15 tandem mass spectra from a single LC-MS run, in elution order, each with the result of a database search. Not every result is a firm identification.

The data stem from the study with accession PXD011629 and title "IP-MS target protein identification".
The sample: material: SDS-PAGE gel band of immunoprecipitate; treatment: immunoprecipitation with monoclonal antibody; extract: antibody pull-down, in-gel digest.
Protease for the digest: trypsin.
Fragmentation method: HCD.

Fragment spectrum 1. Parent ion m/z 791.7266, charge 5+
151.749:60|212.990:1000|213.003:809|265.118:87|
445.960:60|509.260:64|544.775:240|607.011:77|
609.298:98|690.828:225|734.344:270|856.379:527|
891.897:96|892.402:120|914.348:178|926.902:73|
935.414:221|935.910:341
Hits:
1) EYGSQEGKHDYDDSSEEQSAEDSYEASPGSETQRR isolated at M+1 (confidence 85%)
2) another sequence or form (confidence 15%)
Calculated mass: 3952.6016 Da
Fragment ions: a2 at 265.118 | y9++ at 509.260 | y10++ at 544.775 | y11++ at 609.298 | y12++ at 690.828 | y13++ at 734.344 | y15++ at 856.379 | y16++ at 891.897 | y16++ 13C at 892.402 | b16++ at 914.348 | y17-NH3++ at 926.902 | y17++ at 935.414 | y17++ 13C at 935.910

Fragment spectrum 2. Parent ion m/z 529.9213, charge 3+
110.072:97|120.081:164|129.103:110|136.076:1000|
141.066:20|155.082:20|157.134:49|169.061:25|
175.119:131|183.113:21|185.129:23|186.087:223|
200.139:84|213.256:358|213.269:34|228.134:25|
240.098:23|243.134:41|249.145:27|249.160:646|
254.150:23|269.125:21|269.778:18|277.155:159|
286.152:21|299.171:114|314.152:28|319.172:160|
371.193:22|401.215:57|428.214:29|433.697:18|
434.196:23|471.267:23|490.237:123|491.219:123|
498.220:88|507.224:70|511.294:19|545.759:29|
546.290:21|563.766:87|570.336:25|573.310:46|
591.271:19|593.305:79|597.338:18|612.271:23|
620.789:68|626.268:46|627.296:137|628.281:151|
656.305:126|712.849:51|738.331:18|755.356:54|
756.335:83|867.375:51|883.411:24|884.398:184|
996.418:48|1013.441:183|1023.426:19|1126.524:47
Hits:
1) YLANIEQQHGN[Deamidated]SGR (confidence 60%)
2) YLANIEQQ[Deamidated]HGNSGR (confidence 25%)
3) YLANIEQ[Deamidated]QHGNSGR (confidence 10%)
Positional isomers that this scan does not fully resolve.
Fragment ions (top candidate): H immonium at 110.072 | Y immonium at 136.076 | int. LA-CO at 157.134 | y1 at 175.119 | int. LA at 185.129 | int. AN at 186.087 | int. NI-CO at 200.139 | int. NI at 228.134 | int. IE at 243.134 | a2 at 249.160 | b2 at 277.155 | int. LAN at 299.171 | y3 at 319.172 | int. IEQ at 371.193 | int. ANIE at 428.214 | y8-H2O++ at 433.697 | y4 at 434.196 | y5 at 491.219 | y9-H2O++ at 498.220 | y9++ at 507.224 | y10++ at 563.766 | y11-NH3++ at 612.271 | y11++ at 620.789 | y6 at 628.281 | y12++ at 656.305 | y13++ at 712.849 | y7-H2O at 738.331 | y7 at 756.335 | y8-NH3 at 867.375 | y8 at 884.398 | y9-NH3 at 996.418 | y9 at 1013.441 | y10 at 1126.524

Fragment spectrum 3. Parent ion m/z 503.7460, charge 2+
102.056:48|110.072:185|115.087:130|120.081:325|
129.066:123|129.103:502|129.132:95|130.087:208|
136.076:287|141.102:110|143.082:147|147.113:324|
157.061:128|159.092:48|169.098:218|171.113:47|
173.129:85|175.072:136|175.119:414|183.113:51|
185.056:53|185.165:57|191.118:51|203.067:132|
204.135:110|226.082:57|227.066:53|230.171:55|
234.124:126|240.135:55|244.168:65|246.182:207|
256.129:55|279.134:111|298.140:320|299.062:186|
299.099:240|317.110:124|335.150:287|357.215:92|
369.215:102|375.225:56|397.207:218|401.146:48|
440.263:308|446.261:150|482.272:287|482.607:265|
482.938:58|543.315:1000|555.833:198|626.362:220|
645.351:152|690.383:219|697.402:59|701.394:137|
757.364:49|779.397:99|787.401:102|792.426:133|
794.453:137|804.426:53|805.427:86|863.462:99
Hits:
1) N[Deamidated]SNFPAEVK (confidence 98%)
Calculated mass: 1005.4767 Da
Fragment ions: E immonium at 102.056 | F immonium at 120.081 | y1-H2O at 129.103 | y1-NH3 at 130.087 | y1 at 147.113 | a2 at 175.072 | b2-H2O at 185.056 | b2 at 203.067 | y2 at 246.182 | int. PAE at 298.140 | b3-H2O at 299.099 | b3 at 317.110 | y3-H2O at 357.215 | y3 at 375.225 | int. PAEV at 397.207 | y4 at 446.261 | y5 at 543.315 | y6 at 690.383 | y7-NH3 at 787.401 | y7 at 804.426

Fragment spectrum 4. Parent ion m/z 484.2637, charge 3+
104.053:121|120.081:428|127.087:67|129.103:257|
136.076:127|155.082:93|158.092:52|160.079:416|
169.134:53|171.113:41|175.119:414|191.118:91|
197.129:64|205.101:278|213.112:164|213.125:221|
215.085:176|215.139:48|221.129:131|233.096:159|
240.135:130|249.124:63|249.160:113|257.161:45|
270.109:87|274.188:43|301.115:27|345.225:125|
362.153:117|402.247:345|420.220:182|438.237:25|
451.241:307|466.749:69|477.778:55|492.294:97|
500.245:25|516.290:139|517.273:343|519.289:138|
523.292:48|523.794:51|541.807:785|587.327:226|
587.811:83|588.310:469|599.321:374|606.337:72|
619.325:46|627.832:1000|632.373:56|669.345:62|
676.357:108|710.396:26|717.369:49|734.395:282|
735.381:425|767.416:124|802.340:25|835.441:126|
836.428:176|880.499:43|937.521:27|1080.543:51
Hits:
1) VPGN[Deamidated]GAGLGPGRLER (confidence 90%)
Calculated mass: 1449.7688 Da
Fragment ions: y1-NH3 at 158.092 | a2 at 169.134 | y1 at 175.119 | b2 at 197.129 | int. PGN[Deamidated] at 270.109 | int. GN[Deamidated]GA at 301.115 | y14+++ at 451.241 | y9++ at 477.778 | y11++ at 541.807 | y12++ at 599.321 | y13-NH3++ at 619.325 | y13++ at 627.832 | y14++ at 676.357 | y6-NH3 at 710.396 | y7-NH3 at 767.416 | y8-NH3 at 880.499 | y9-NH3 at 937.521

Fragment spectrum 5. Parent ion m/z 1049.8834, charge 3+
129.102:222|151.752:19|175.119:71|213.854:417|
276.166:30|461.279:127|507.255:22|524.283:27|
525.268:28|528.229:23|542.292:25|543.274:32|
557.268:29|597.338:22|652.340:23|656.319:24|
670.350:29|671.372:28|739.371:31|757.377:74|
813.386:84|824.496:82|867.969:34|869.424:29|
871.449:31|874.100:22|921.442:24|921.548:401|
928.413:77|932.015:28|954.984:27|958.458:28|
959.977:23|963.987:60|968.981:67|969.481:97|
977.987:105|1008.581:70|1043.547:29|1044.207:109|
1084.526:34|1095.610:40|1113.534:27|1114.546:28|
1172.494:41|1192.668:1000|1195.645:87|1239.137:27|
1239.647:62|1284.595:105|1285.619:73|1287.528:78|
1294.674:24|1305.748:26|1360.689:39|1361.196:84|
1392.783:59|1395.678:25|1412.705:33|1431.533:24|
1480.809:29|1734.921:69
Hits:
1) EGLKNQSPTEAEKPASSSLPSSPPPQLLTR isolated at M+1 (confidence 99%)
Calculated mass: 3145.6255 Da
Fragment ions: y1 at 175.119 | y2 at 276.166 | y8++ at 461.279 | b5-H2O at 524.283 | b5-NH3 at 525.268 | int. PTEAE at 528.229 | b5 at 542.292 | int. PASSSL at 543.274 | b6-H2O at 652.340 | int. PTEAEK at 656.319 | b6 at 670.350 | b7-H2O at 739.371 | b7 at 757.377 | y7 at 824.496 | y17++ at 867.969 | b17-NH3++ at 869.424 | b18++ at 921.442 | y8 at 921.548 | y18++ at 932.015 | b19-H2O++ at 968.981 | b19-NH3++ at 969.481 | b19++ at 977.987 | y9 at 1008.581 | precursor-H2O+++ at 1043.547 | b10 at 1084.526 | y10 at 1095.610 | b22++ at 1113.534 | y11 at 1192.668 | y23++ at 1195.645 | y24++ at 1239.137 | y24++ 13C at 1239.647 | b12 at 1284.595 | y25-NH3++ at 1294.674 | y12 at 1305.748 | y13 at 1392.783 | b13-NH3 at 1395.678 | b13 at 1412.705 | y17 at 1734.921

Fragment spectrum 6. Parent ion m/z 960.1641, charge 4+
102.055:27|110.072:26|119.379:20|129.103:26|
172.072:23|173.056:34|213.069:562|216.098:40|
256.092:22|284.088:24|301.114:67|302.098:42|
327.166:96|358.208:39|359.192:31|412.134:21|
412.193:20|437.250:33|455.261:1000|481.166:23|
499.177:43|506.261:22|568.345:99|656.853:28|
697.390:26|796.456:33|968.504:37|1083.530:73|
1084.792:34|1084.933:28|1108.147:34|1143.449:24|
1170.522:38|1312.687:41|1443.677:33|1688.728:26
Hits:
1) N[Deamidated]GENTANGEENGAHTIANNHTDMMEVDGDVEIPPNK isolated at M+2 (confidence 35%)
2) NGENTANGEEN[Deamidated]GAHTIANNHTDMMEVDGDVEIPPNK isolated at M+2 (confidence 15%)
3) NGENTAN[Deamidated]GEENGAHTIANNHTDMMEVDGDVEIPPNK isolated at M+2 (confidence 15%)
4) NGENTANGEENGAHTIANN[Deamidated]HTDMMEVDGDVEIPPNK isolated at M+2 (confidence 10%)
5) another sequence or form (confidence 25%)
Fragment ions (top candidate): E immonium at 102.055 | H immonium at 110.072 | y1-H2O at 129.103 | int. NG at 172.072 | b2 at 173.056 | int. NT at 216.098 | b3-H2O at 284.088 | int. GEN at 301.114 | b3 at 302.098 | y3 at 358.208 | y4-H2O at 437.250 | y4 at 455.261 | b5-H2O at 499.177 | y5 at 568.345 | y6 at 697.390 | y7 at 796.456 | y9 at 968.504 | y10 at 1083.530

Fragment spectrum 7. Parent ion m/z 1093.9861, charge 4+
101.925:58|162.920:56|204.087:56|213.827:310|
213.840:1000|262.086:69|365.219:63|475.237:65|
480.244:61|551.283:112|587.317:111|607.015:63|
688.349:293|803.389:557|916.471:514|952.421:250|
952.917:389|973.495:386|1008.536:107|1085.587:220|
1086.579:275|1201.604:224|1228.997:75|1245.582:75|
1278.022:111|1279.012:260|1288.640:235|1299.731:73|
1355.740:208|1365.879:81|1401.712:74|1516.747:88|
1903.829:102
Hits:
1) RSTELTDLGLDSLDNSVTC[Carbamidomethyl]EC[Carbamidomethyl]TPEETDSSENNLHADFAK isolated at M+2 (confidence 90%)
Calculated mass: 4369.9074 Da
Fragment ions: int. TC[Carbamidomethyl] at 262.086 | y3 at 365.219 | y4 at 480.244 | y5 at 551.283 | b5 at 587.317 | b7 at 803.389 | b8 at 916.471 | y17++ at 952.421 | y17++ 13C at 952.917 | b9 at 973.495 | b10 at 1086.579 | b11 at 1201.604 | y11 at 1245.582 | y22++ at 1278.022 | b12 at 1288.640 | b13 at 1401.712 | b14 at 1516.747 | y17 at 1903.829

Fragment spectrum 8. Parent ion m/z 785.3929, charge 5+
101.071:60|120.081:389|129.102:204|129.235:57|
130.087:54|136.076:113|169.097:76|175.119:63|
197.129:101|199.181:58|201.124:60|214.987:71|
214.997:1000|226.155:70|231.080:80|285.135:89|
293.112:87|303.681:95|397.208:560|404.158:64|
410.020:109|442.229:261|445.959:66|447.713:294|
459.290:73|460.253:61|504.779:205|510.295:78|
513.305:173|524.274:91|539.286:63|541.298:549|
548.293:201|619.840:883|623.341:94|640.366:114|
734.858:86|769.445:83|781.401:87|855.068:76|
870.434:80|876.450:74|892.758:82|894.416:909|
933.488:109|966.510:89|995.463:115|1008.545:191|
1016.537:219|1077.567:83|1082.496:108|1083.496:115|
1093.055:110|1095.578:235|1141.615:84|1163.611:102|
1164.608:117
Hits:
1) KPHTSLTTAASPVSTSAGGIM[Oxidation]TAPAIDIFSTPSSSNSTSK isolated at M+1 (confidence 55%)
2) another sequence or form (confidence 45%)
Fragment ions: F immonium at 120.081 | y1-H2O at 129.102 | y1-NH3 at 130.087 | b2 at 226.155 | int. PAID at 397.208 | y9++ at 447.713 | b14+++ at 460.253 | b10++ at 504.779 | int. PAIDI at 510.295 | b11-H2O++ at 539.286 | b11++ at 548.293 | b19++ at 876.450 | y9 at 894.416 | y10 at 995.463 | b10 at 1008.545 | b11-H2O at 1077.567 | y11 at 1082.496 | y11 13C at 1083.496 | b11 at 1095.578

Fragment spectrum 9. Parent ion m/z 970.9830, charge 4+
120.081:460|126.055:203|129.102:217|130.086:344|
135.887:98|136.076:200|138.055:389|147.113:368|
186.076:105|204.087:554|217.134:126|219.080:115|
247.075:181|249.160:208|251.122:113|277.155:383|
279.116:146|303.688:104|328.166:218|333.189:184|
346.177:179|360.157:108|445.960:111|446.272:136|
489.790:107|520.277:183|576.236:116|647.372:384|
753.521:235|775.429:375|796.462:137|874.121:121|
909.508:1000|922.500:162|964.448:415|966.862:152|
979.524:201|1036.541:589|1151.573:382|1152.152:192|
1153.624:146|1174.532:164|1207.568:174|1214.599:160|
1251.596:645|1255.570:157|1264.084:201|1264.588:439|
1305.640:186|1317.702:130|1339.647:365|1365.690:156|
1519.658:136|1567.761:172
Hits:
1) IYLKDLYPFTVNTSNQGSRDDLSTN[Deamidated]GGFQSQTAIK isolated at M+1 (confidence 90%)
Calculated mass: 3878.8963 Da
Fragment ions: F immonium at 120.081 | y1-H2O at 129.102 | y1-NH3 at 130.086 | Y immonium at 136.076 | y1 at 147.113 | a2 at 249.160 | b2 at 277.155 | int. PFT-H2O at 328.166 | int. PFT at 346.177 | int. YLKD at 520.277 | y6 at 647.372 | y7 at 775.429 | b7 at 909.508 | y8 at 922.500 | y9 at 979.524 | y10 at 1036.541 | y11 at 1151.573 | b9 at 1153.624 | b33+++ at 1207.568 | b21++ at 1214.599 | y24-NH3++ at 1255.570 | y24++ at 1264.084 | y24++ 13C at 1264.588 | b23-H2O++ at 1305.640 | y13 at 1339.647 | y15 at 1567.761

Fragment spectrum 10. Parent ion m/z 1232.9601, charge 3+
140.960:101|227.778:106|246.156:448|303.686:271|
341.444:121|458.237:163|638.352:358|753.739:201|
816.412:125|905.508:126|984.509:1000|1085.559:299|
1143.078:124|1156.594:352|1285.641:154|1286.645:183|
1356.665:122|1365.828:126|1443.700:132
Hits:
1) EPVLAQPAVSN[Deamidated]SGTAASSTSLVALSAEATPATTGVPDAR isolated at M+1 (confidence 80%)
2) EPVLAQPAVSNSGTAASSTSLVALSAEATPATTGVPDAR isolated at M+2 (confidence 10%)
Either deamidation, or the instrument picked a heavier isotope.
Fragment ions (top candidate): y2 at 246.156 | y4 at 458.237 | b6 at 638.352 | y8 at 816.412 | b9 at 905.508 | y10 at 984.509 | y11 at 1085.559 | y12 at 1156.594 | y13 at 1285.641 | y28-NH3++ at 1286.645 | y14 at 1356.665 | y15 at 1443.700

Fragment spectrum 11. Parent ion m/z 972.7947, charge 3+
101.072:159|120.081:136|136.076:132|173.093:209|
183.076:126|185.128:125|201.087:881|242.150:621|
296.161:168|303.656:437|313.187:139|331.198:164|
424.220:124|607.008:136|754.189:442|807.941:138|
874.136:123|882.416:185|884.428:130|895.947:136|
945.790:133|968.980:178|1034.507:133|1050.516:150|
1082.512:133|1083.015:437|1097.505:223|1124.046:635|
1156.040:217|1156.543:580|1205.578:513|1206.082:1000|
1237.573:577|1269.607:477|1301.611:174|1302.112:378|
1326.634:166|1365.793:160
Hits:
1) EALQYFYFLRDEKDSQGENM[Oxidation]FLR isolated at M+1 (confidence 90%)
Calculated mass: 2914.3596 Da
Fragment ions: Q immonium at 101.072 | F immonium at 120.081 | Y immonium at 136.076 | a2 at 173.093 | b2-H2O at 183.076 | b2 at 201.087 | b3-H2O at 296.161 | int. ALQ at 313.187 | b4-H2O at 424.220 | y7 at 882.416 | y17-CH4SO++ at 1050.516 | y17++ at 1082.512 | y17++ 13C at 1083.015 | y9 at 1097.505 | y18-CH4SO++ at 1124.046 | y18++ at 1156.040 | y18++ 13C at 1156.543 | y19-CH4SO++ at 1205.578 | y19-CH4SO++ 13C at 1206.082 | y19++ at 1237.573 | y20-CH4SO++ at 1269.607 | y20++ at 1301.611 | y20++ 13C at 1302.112

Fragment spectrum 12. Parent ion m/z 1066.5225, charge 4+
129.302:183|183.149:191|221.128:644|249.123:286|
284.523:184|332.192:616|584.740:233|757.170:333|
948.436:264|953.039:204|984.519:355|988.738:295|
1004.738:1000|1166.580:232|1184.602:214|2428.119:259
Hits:
1) TFPLC[Carbamidomethyl]FDDHDPAVIHENASQPEVLVPIRLDM[Oxidation]EIDGQK isolated at M+1 (confidence 55%)
2) another sequence or form (confidence 45%)
Fragment ions: a2 at 221.128 | b2 at 249.123 | y3 at 332.192 | y17++ at 984.519 | y21++ at 1184.602

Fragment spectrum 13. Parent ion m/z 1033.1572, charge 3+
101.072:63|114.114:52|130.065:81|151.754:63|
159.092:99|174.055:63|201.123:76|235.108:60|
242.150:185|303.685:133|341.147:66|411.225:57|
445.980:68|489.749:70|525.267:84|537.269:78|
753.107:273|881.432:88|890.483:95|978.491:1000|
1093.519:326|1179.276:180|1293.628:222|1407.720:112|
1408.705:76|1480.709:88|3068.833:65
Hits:
1) SLQNNQDVSFENIQWSIDPGADLSQYK isolated at M+1 (confidence 60%)
2) another sequence or form (confidence 40%)
Fragment ions: Q immonium at 101.072 | W immonium at 159.092 | b2 at 201.123 | int. SF at 235.108 | int. LQ at 242.150 | int. DPGA at 341.147 | y9++ at 489.749 | y4 at 525.267 | y8 at 881.432 | y9 at 978.491 | y10 at 1093.519 | y12 at 1293.628

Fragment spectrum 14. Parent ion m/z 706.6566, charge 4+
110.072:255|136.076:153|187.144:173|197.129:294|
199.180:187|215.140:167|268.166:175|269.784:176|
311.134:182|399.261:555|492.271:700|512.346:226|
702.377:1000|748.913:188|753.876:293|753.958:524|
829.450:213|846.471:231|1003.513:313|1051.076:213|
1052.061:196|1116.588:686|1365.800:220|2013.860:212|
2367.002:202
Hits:
1) LTALLLPPDPIVINHVISVDPSDQKK isolated at M+1 (confidence 90%)
Calculated mass: 2821.5953 Da
Fragment ions: H immonium at 110.072 | a2 at 187.144 | b2-H2O at 197.129 | b2 at 215.140 | b3-H2O at 268.166 | b4 at 399.261 | b5 at 512.346 | y6 at 702.377 | y23+++ at 846.471 | y9 at 1003.513 | y19++ at 1051.076 | y10 at 1116.588

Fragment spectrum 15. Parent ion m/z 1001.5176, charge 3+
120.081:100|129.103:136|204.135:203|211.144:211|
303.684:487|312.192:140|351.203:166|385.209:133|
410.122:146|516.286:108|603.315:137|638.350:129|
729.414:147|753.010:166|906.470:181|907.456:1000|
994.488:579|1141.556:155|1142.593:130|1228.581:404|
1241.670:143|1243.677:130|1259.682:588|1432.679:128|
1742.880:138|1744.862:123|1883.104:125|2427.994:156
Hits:
1) KVDSSVLGSLSSVPLTGFSFSPGN[Deamidated]SSLFGK (confidence 85%)
2) another sequence or form (confidence 15%)
Calculated mass: 3001.5284 Da
Fragment ions: F immonium at 120.081 | y1-H2O at 129.103 | y2 at 204.135 | b2-NH3 at 211.144 | int. PLT at 312.192 | y3 at 351.203 | b8-NH3++ at 385.209 | int. PLTGF at 516.286 | int. PLTGFS at 603.315 | y6 at 638.350 | b7 at 729.414 | y9 at 907.456 | y10 at 994.488 | y11 at 1141.556 | b12-H2O at 1142.593 | y12 at 1228.581 | b13-H2O at 1241.670 | b13 at 1259.682 | y14 at 1432.679